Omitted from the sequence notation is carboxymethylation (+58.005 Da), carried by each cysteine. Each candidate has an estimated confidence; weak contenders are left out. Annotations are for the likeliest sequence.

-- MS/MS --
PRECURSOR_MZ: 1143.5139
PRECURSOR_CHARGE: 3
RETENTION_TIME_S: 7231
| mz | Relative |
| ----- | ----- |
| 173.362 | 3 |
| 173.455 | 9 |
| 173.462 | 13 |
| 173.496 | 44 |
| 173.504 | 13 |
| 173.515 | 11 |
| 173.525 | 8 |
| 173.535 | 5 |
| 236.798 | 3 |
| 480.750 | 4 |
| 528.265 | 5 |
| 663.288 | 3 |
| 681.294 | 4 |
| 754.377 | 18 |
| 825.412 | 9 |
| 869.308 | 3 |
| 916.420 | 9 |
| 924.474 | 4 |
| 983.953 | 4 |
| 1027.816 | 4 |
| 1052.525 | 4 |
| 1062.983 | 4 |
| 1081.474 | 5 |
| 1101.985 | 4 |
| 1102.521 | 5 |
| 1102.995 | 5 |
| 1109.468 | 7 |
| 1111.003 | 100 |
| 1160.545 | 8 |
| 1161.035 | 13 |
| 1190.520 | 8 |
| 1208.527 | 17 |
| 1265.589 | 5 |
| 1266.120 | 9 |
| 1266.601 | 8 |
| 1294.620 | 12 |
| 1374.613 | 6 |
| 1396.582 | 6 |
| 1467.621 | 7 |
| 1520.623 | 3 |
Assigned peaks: b6-H2O = 663.288, b6 = 681.294, y6 = 754.377, y7 = 825.412, y8 = 924.474, y9 = 1052.525, y21-H2O++ = 1101.985, b10 = 1109.468, y21++ = 1111.003, y22++ = 1160.545, b11-H2O = 1190.520, b11 = 1208.527, y24++ = 1265.589, y26++ = 1374.613
ID: YEGPSFCGPLVPGTGGPFADCHAQVAPESFFK (0.90)
Modified residues: only the fixed ones | Precursor mass error: +1.0 ppm | Matched intensity: 48% | Bonds covered: 8 of 31 | Order not shown by the fragments: Y1-F6, C7-G8, P9-L10, P12-A23, P27-K32

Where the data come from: The sample material stems from Sus scrofa. The sample: material: vocal fold; treatment: native (not decellularized). Digestion of the proteins employed trypsin. What were the spectra measured on? Orbitrap Fusion.